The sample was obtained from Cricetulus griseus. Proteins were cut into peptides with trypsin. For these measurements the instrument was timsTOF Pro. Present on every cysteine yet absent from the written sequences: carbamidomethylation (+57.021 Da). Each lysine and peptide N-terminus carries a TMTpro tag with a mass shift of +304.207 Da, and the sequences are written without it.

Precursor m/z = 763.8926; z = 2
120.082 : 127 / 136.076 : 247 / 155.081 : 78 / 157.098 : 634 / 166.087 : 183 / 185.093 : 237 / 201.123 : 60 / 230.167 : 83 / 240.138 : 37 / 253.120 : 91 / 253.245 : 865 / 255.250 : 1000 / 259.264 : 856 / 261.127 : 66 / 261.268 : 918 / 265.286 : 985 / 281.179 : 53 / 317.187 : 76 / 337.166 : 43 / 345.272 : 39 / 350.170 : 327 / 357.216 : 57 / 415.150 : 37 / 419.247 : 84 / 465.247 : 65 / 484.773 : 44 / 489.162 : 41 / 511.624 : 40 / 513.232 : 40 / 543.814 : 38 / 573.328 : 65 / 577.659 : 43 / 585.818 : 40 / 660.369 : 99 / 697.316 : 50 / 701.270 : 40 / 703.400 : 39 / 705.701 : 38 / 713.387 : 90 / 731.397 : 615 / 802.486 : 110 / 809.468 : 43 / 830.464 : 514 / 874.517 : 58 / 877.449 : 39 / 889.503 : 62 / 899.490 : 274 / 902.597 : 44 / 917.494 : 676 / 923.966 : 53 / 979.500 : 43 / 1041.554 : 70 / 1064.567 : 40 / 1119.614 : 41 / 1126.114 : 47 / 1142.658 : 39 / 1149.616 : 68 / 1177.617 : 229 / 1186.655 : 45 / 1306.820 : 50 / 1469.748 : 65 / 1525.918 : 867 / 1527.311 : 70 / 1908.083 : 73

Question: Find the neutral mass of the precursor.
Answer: First m/z − 1.00728, then × 2: 1525.771 Da.

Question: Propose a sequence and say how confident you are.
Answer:
1. GGPGSAVSPYPSF (firm)

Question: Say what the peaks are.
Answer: 166.087 y1; 253.120 y2; 350.170 y3; 513.232 y4; 697.316 y6; 573.328 b4; 731.397 b6; 830.464 b7; 917.494 b8; 1177.617 b10; 713.387 b6-18; 899.490 b8-18; 703.400 a6; 889.503 a8; 1149.616 a10; 120.082 imm F; 136.076 imm Y

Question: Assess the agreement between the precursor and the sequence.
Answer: Calc. m/z 763.8942, error -2.0 ppm.